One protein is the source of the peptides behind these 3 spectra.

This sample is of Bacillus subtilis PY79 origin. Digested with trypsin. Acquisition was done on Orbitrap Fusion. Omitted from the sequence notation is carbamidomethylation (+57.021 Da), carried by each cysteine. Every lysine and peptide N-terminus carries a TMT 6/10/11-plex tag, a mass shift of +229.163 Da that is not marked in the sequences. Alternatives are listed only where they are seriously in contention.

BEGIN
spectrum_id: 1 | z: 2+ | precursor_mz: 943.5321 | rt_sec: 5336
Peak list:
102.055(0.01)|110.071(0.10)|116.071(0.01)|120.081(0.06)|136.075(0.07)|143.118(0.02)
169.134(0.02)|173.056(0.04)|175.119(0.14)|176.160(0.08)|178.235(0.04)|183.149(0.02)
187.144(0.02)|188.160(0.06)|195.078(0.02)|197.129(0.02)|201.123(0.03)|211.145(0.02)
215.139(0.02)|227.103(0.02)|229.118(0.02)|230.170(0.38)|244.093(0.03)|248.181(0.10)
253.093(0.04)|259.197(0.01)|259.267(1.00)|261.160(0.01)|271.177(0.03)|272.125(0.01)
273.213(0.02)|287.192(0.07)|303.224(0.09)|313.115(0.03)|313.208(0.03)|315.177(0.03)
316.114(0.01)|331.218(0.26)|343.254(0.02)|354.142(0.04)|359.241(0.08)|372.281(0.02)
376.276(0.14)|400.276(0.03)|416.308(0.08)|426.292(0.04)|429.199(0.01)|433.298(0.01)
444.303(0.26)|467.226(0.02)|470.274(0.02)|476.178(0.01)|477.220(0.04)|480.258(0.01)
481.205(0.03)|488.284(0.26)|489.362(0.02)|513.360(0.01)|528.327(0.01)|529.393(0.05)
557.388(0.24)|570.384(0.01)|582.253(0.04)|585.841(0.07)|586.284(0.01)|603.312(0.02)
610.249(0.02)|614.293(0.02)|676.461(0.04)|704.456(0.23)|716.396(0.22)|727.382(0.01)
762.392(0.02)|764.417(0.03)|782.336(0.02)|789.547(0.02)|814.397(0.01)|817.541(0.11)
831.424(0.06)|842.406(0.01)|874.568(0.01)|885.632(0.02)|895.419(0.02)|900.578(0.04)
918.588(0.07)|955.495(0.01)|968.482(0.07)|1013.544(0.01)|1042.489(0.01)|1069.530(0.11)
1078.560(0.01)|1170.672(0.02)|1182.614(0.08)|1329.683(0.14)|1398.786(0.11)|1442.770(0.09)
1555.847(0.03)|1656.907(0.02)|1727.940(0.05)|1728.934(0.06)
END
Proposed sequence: TIIFITHDLDEALR
Reliability: very strong
Alternative assignments: none
Explained peaks: 230.17 is whole tag | 444.30 is b2 | 488.28 is y4 | 331.22 is b1 | 557.39 is b3 | 704.46 is b4 | 716.40 is y6 | 175.12 is y1 | 1329.68 is y11 | 1069.53 is y9 | 817.54 is b5 | 1398.79 is b10 | 110.07 is H immonium | 1442.77 is y12 | 303.22 is a1 | 359.24 is y3 | 1182.61 is y10 | 416.31 is a2 | 585.84 is b8(2+) | 918.59 is b6 | 968.48 is y8 | 831.42 is y7 | 120.08 is F immonium | 529.39 is a3 | 253.09 is internal-HD | 354.14 is internal-THD | 676.46 is a4 | 426.29 is b2-H2O | 900.58 is b6-H2O | 764.42 is b11(2+) | 481.21 is internal-HDLD | 201.12 is internal-DL-CO | 271.18 is y2-NH3 | 1555.85 is y13 | 1170.67 is b8 | 470.27 is y4-H2O | 229.12 is internal-DL | 603.31 is y5 | 215.14 is internal-IT | 197.13 is internal-IT-H2O | 467.23 is internal-ITHD | 789.55 is a5 | 187.14 is internal-IT-CO | 102.06 is E immonium | 586.28 is y5-NH3 | 814.40 is y7-NH3 | 429.20 is internal-LDEA | 528.33 is b7(2+) | 261.16 is internal-IF | 316.11 is internal-DEA

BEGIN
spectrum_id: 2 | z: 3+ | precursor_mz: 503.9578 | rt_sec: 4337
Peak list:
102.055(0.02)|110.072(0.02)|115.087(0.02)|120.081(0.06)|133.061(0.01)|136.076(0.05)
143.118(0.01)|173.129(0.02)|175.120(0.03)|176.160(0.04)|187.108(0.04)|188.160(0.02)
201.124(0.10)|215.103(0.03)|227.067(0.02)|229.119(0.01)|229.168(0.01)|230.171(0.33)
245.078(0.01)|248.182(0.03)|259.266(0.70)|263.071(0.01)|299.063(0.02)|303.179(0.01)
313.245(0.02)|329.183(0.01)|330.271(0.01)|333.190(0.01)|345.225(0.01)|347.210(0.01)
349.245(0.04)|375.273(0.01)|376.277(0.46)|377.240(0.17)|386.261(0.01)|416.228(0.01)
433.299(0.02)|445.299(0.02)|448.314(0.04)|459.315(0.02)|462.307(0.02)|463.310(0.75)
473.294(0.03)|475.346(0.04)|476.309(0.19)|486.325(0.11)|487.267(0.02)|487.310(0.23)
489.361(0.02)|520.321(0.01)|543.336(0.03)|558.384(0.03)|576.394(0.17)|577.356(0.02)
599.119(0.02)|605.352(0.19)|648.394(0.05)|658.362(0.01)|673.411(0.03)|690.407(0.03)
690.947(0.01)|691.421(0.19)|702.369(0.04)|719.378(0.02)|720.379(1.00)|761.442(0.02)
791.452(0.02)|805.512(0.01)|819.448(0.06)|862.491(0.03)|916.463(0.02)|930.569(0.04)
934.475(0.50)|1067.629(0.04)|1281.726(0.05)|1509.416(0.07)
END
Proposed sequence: FVEDVDLSK
Reliability: very strong
Alternative assignments: none
Explained peaks: 720.38 is b4 | 463.31 is y2 | 934.48 is b6 | 376.28 is y1 | 230.17 is whole tag | 605.35 is b3 | 476.31 is b2 | 691.42 is y4 | 576.39 is y3 | 377.24 is b1 | 201.12 is internal-LS | 120.08 is F immonium | 819.45 is b5 | 349.25 is a1 | 187.11 is internal-DV-CO | 448.31 is a2 | 702.37 is b4-H2O | 673.41 is y4-H2O | 215.10 is internal-DV | 558.38 is y3-H2O | 577.36 is a3 | 445.30 is y2-H2O | 102.06 is E immonium | 791.45 is a5 | 916.46 is b6-H2O | 173.13 is internal-LS-CO | 227.07 is internal-ED-H2O | 245.08 is internal-ED | 229.12 is internal-VE

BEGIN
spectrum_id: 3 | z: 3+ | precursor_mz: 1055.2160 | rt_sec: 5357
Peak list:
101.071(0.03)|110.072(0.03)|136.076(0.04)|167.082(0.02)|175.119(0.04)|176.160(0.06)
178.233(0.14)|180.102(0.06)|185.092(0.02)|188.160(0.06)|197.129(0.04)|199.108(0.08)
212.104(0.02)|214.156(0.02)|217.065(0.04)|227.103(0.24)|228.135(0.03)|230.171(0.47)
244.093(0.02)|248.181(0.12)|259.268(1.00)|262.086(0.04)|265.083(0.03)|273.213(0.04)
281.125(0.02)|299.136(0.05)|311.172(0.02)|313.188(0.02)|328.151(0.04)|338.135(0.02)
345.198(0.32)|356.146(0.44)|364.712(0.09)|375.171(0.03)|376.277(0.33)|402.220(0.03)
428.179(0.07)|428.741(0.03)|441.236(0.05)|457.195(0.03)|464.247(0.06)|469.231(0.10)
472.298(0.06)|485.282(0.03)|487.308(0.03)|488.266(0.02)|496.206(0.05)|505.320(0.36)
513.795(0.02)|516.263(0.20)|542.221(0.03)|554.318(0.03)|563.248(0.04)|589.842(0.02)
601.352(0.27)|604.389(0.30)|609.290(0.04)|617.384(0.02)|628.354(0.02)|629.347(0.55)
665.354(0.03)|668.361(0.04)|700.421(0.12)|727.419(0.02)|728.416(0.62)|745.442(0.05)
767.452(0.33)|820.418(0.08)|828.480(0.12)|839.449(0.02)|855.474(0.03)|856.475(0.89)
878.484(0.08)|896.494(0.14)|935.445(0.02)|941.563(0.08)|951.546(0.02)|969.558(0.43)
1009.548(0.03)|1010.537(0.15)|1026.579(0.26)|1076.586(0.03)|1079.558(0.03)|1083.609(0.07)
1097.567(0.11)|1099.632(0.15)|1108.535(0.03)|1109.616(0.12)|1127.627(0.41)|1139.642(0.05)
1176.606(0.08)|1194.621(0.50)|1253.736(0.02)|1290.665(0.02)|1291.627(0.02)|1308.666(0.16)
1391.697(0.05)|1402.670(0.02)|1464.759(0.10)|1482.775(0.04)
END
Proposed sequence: DGNIVQIGTPEEILM[+15.9949]NPSNEYVEK
Reliability: very strong
Alternative assignments: none
Explained peaks: 856.48 is b6 | 728.42 is b5 | 629.35 is b4 | 1194.62 is y8 | 230.17 is whole tag | 356.15 is internal-PEE | 969.56 is b7 | 1127.63 is b9 | 505.32 is y2 | 767.45 is y4 | 376.28 is y1 | 345.20 is b1 | 604.39 is y3 | 601.35 is a4 | 1026.58 is b8 | 227.10 is internal-PE | 516.26 is b3 | 1308.67 is y9 | 1099.63 is a9 | 1010.54 is y6 | 896.49 is y5 | 1109.62 is b9-H2O | 828.48 is a6 | 700.42 is a5 | 1097.57 is y7 | 469.23 is internal-PEEI | 1464.76 is b12-H2O | 199.11 is internal-TP | 941.56 is a7 | 878.48 is y5-H2O | 1176.61 is y8-H2O | 428.18 is internal-PSNE | 1391.70 is y10-CH4SO | 299.14 is internal-NPS | 328.15 is internal-TPE | 262.09 is internal-M[+15.9949]N | 136.08 is Y immonium | 1482.78 is b12 | 228.14 is internal-NI | 487.31 is y2-H2O | 375.17 is internal-LM[+15.9949]N | 101.07 is Q immonium | 457.20 is internal-TPEE | 1079.56 is y7-H2O | 402.22 is b2 | 1009.55 is b8-NH3 | 839.45 is b6-NH3 | 244.09 is internal-NE | 1290.67 is y9-H2O | 185.09 is internal-PS | 167.08 is internal-PS-H2O | 281.13 is internal-NPS-H2O | 488.27 is a3 | 951.55 is b7-H2O | 338.14 is internal-PEE-H2O | 212.10 is internal-NP

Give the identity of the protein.
Glycine betaine transport ATP-binding protein OpuAA (opuAA, P46920).

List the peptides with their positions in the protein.
TIIFITHDLDEALR (222-235), DGNIVQIGTPEEILMNPSNEYVEK (245-268), FVEDVDLSK (269-277).

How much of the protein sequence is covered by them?
In residues: 47 of 418, or 11%.